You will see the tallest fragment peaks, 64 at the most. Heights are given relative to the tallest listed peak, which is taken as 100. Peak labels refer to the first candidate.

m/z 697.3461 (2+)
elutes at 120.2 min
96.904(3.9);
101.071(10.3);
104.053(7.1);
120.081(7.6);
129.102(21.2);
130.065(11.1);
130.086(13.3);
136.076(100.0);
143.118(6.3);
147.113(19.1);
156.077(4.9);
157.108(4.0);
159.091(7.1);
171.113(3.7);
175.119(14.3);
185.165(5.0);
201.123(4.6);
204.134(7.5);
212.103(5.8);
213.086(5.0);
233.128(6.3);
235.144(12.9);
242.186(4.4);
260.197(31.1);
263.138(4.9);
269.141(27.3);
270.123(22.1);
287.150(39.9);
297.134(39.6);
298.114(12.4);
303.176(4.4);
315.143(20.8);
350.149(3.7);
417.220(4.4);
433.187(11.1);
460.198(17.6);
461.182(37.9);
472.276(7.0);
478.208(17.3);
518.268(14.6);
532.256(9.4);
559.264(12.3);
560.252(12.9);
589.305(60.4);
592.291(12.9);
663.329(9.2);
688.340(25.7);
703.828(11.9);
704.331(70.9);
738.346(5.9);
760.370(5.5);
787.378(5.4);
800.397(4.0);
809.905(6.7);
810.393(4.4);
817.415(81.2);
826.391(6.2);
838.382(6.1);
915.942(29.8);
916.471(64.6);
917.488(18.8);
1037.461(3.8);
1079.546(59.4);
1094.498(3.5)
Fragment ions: 175.12 -> y1 +R | 303.18 -> y2 +Q | 417.22 -> y3 +N | 518.27 -> y4 +T | 589.31 -> y5 +A | 704.33 -> y6 +D | 817.42 -> y7 +I | 1079.55 -> y9 +YV | 315.14 -> b2 +QW | 478.21 -> b3 +Y | 157.11 -> y1-H2O | 800.40 -> y7-NH3 | 297.13 -> b2-H2O | 460.20 -> b3-H2O | 461.18 -> b3-NH3 | 559.26 -> b4-H2O | 560.25 -> b4-NH3 | 787.38 -> b6-H2O | 101.07 -> a1 | 287.15 -> a2 | 688.34 -> precursor-H2O(2+) | 235.14 -> internal YV-CO | 263.14 -> internal YV | 350.15 -> internal WY | 136.08 -> imm Y | 159.09 -> imm W
Candidate peptides:
- QWYVIDATNQR - high, 99%
Molecular formula: C62H92N18O19
Monoisotopic mass: 1392.6786 Da
Intensity explained: 61%
Neutral mass: 1392.678 Da

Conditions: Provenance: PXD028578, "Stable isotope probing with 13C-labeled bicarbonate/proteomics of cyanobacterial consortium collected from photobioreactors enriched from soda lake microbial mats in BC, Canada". Recorded for this sample: organism: cyanobacterial consortium (Candidatus Phormidium alkaliphilum with heterotrophic bacteria); material: cell pellet; treatment: 13C-bicarbonate (2% 13C); setting: stirred photobioreactor, 16:8 h light:dark. Digest: trypsin. MS instrument: Q Exactive | fragmentation: HCD.